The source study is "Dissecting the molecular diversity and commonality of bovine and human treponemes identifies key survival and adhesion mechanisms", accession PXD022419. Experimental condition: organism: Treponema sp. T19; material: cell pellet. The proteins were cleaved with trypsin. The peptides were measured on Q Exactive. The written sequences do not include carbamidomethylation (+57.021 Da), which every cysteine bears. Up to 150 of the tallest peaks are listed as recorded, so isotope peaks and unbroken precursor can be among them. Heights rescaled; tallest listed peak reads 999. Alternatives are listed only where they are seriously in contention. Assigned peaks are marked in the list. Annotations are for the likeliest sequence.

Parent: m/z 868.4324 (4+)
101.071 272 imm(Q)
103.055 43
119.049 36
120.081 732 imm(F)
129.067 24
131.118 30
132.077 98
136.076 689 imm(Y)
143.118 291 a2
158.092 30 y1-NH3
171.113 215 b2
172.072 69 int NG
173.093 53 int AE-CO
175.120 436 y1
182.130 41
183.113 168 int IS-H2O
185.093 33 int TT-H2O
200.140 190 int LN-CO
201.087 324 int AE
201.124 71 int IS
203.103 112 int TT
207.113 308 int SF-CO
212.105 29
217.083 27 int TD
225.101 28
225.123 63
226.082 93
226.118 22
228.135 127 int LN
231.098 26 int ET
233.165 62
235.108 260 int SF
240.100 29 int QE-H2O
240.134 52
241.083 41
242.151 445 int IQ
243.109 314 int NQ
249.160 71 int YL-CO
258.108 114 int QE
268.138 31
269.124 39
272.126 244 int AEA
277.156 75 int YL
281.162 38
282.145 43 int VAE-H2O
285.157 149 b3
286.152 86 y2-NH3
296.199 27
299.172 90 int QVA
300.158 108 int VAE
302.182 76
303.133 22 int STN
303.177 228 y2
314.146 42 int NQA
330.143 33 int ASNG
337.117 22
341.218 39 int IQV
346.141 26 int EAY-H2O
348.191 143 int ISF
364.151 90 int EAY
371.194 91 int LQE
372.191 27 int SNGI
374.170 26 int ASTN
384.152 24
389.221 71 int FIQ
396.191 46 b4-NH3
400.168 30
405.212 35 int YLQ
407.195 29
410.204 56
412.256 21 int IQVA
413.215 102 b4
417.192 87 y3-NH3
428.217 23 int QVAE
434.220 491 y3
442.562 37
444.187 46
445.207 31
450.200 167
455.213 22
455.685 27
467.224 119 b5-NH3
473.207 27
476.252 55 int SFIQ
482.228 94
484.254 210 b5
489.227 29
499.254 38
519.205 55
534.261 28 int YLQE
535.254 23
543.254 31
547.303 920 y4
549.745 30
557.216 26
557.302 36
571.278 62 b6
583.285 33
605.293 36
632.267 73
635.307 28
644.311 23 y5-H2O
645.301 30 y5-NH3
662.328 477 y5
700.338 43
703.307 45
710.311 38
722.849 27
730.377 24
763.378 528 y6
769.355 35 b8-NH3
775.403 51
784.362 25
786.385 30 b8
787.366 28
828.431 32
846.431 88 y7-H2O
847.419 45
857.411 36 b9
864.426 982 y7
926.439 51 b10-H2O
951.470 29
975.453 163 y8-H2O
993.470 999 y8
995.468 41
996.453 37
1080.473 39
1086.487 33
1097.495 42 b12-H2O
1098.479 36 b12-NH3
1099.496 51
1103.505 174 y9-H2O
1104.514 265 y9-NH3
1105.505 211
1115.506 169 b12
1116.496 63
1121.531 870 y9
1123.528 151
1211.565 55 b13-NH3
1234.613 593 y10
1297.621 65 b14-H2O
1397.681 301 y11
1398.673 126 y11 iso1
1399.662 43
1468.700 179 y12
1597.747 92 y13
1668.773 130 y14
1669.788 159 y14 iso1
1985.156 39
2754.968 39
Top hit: GLNQASTNASNGISFIQVAEAYLQETTDIMQR [99%]
Mods: none | Elemental formula: C147H236N42O53S | Monoisotopic mass: 3469.6784 Da | Mass error: +6.4 ppm | From protein: Flagellin (HMPREF9195_00384, A0AA87NTH9) | Protein positions: 58-89 | Order not shown by the fragments: G1-L2, T7-N8, S10-G12, I13-V18